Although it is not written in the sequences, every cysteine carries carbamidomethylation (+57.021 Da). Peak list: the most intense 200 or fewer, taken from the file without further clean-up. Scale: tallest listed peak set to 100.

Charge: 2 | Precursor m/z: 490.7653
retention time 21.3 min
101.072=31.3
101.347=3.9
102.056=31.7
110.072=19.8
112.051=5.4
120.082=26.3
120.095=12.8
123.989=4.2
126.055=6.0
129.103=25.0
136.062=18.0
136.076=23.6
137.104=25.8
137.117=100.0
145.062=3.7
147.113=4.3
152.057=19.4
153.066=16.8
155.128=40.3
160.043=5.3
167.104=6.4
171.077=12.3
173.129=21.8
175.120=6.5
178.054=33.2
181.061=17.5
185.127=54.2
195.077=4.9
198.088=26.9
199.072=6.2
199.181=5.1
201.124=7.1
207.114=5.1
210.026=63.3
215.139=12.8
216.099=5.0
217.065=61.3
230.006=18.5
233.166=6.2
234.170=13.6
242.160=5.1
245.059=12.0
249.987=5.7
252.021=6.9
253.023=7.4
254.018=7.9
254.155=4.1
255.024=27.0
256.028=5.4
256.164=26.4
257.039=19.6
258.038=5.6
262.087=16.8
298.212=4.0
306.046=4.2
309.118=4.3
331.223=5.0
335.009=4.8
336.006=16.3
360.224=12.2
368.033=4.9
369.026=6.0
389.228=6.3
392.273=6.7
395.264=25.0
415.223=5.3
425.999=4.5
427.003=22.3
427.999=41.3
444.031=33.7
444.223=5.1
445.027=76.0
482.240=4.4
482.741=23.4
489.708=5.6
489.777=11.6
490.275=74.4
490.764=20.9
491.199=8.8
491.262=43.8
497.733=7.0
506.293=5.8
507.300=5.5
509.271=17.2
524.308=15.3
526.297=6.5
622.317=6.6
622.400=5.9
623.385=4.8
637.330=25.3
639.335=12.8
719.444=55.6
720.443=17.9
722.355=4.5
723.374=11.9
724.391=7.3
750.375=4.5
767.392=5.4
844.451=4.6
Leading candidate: M[+15.9949]NPPK[+8.0142]FSK[+8.0142] (confidence 0.65)
Observed mass: 979.516 Da
Marked peaks:
imm F	120.08
y1-H2O	137.12
y1	155.13
b2-CH4SO	198.09
y2	242.16
b2-NH3	245.06
b2	262.09
y6++	360.22
y3	389.23
prec++	490.76
y5	622.40
y6	719.44
y6 13C	720.44

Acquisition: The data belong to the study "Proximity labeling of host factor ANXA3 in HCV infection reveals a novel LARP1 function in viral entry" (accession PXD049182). Sample details: organism: Homo sapiens; hepatitis C virus; strain: Huh7.5; material: cell lysate streptavidin pull-down; extract: biotinylated proteins, streptavidin enrichment, in-gel trypsin digest. The proteins were cleaved with trypsin. Spectra were acquired by HCD fragmentation; the instrument was Q Exactive.